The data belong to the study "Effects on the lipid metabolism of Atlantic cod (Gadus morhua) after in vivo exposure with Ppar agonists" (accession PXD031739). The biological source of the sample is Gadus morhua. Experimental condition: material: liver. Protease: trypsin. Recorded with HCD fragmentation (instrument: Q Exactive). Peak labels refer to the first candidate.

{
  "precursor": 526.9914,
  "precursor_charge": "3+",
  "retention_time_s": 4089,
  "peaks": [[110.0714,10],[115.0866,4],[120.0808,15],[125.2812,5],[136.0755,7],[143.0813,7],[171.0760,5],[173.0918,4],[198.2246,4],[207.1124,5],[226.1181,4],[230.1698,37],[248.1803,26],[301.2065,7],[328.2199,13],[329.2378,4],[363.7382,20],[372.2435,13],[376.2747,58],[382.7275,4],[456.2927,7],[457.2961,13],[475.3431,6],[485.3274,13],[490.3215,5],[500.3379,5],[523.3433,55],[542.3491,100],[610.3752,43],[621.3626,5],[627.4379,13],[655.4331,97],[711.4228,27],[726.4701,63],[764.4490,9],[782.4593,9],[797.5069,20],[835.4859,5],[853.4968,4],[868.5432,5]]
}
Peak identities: y1 +K[+229.1629] (376.2747) | y2 +F (523.3433) | y3 +S (610.3752) | y4 +T (711.4228) | y5 +A (782.4593) | y6 +A (853.4968) | b1 +[+229.1629]-A (301.2065) | b2 +A (372.2435) | b3 +L (485.3274) | b4 +G (542.3491) | b5 +L (655.4331) | b6 +A (726.4701) | b7 +A (797.5069) | b8 +A (868.5432) | y5-H2O (764.4490) | y5-H2O(2+) (382.7275) | y6-H2O (835.4859) | a5 (627.4379) | internal AA-CO (115.0866) | internal AA (143.0813) | internal AT (173.0918) | Imm-F (120.0808) | cleaved tag (230.1698)
Proposed sequence: [+229.1629]-AALGLAAATSFK[+229.1629] (prob. 0.99)
Precursor error: -1.5 ppm; Explained intensity: 81%; Protein match: Bifunctional purine biosynthesis protein ATIC (atic, A0A8C4YTV9); Residues: 281-292; Species: Gadus morhua